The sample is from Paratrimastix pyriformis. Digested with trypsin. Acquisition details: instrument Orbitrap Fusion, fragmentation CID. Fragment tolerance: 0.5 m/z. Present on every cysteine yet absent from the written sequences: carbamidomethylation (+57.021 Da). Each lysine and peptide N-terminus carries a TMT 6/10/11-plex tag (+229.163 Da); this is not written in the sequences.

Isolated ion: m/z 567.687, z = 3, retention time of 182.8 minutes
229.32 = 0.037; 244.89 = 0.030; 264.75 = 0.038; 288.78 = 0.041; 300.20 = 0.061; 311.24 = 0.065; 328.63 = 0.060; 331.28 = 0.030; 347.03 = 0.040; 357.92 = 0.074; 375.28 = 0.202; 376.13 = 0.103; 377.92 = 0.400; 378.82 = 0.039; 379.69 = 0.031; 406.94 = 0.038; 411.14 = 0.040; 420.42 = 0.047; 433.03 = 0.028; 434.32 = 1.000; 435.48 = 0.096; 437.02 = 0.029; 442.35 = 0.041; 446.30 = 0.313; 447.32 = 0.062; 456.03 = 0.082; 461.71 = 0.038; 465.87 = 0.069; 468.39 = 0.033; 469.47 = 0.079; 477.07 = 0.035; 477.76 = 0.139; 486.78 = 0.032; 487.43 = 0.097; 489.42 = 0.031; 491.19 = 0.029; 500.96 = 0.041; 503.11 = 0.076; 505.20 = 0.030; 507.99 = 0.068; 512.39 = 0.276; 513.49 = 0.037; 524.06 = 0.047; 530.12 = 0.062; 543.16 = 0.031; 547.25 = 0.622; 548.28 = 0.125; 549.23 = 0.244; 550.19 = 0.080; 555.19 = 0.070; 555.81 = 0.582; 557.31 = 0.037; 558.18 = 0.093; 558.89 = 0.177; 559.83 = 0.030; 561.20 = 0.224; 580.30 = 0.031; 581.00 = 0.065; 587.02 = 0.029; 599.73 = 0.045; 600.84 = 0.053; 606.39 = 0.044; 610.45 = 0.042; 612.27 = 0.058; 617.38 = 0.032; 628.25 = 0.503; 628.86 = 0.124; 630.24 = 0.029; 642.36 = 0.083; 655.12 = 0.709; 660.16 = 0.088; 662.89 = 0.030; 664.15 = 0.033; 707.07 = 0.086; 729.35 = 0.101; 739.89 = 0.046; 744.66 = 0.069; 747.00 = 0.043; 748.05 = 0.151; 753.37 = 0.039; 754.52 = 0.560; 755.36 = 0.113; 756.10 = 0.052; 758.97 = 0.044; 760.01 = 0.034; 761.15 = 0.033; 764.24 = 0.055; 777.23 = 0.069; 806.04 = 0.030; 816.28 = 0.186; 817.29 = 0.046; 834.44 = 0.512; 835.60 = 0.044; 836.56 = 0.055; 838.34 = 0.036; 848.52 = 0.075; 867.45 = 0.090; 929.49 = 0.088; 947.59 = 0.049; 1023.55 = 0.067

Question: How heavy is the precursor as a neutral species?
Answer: That works out to 1700.039 Da: (m/z − 1.00728) × 3.

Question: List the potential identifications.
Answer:
1. LIAQVISSLTASLR (prob. 0.99)

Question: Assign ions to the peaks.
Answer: {"y3": 375.28, "b5++": 377.92, "b6++": 434.32, "y4": 446.30, "y4 isotope": 447.32, "b7++": 477.76, "b8-H2O++": 512.39, "y5": 547.25, "y5 isotope": 548.28, "b10++": 628.25, "y6-H2O": 642.36, "b11-H2O++": 655.12, "b5": 754.52, "b5 isotope": 755.36, "y8": 834.44, "y8 isotope": 835.60, "b6": 867.45, "y9": 947.59}

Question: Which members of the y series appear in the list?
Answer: y3, y4, y5, y8 and y9.

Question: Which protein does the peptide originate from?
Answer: Tubulin alpha chain (PAPYR_3322, A0ABQ8UMB2), residues 230 to 243.